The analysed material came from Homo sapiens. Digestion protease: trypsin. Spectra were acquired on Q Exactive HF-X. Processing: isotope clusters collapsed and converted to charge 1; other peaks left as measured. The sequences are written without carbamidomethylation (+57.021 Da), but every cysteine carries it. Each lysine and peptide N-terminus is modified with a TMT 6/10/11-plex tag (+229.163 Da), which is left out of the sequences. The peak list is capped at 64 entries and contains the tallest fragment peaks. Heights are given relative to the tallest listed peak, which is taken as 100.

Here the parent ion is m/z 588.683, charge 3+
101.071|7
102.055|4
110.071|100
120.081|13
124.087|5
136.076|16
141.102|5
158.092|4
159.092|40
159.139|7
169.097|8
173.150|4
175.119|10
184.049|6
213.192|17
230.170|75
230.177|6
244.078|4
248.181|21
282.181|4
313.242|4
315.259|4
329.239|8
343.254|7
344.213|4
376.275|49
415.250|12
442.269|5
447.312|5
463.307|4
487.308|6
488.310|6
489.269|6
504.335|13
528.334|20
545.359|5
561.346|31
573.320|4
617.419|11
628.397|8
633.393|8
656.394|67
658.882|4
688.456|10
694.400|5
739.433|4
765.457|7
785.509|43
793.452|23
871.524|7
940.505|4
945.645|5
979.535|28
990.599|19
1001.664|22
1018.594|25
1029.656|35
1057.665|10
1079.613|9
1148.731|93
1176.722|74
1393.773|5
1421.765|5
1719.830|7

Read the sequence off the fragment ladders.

Taking the precursor at m/z 588.683 with its charge of 3+, we get a neutral mass of 1763.027 Da.

y series, read from the C-terminus, starting from water plus a proton (19.018):
y1 376.275: +357.257 = K(+229.16)
y2 504.335: +128.060 = Q
y3 617.419: +113.084 = L/I
y4 688.456: +71.037 = A
y5 785.509: +97.053 = P
Between the last y ion and the whole peptide (MH+): 978.53 = unidentified residues

The b-ion series, read from the N-terminus, with a start of 1.007 (one proton):
b1 344.213: +343.206 = N with the terminal +229.16
b2 415.250: +71.037 = A
b3 528.334: +113.084 = L/I
b4 656.394: +128.060 = Q
b5 793.452: +137.058 = H
b6 979.535: +186.083 = W

The matching peptide is NALQHWPALQK; 1763.025 Da is its calculated mass. The masses do not tell L from I, so that choice is not read from the ladders.

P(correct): 99%
Ion assignments:
- 101.071: imm. Q
- 110.071: imm. H
- 159.092: imm. W
- 230.170: whole tag
- 282.181: internal PAL
- 344.213: b1
- 376.275: y1
- 415.250: b2
- 487.308: y2-NH3
- 504.335: y2
- 528.334: b3
- 617.419: y3
- 628.397: a4
- 656.394: b4
- 688.456: y4
- 765.457: a5
- 785.509: y5
- 793.452: b5
- 979.535: b6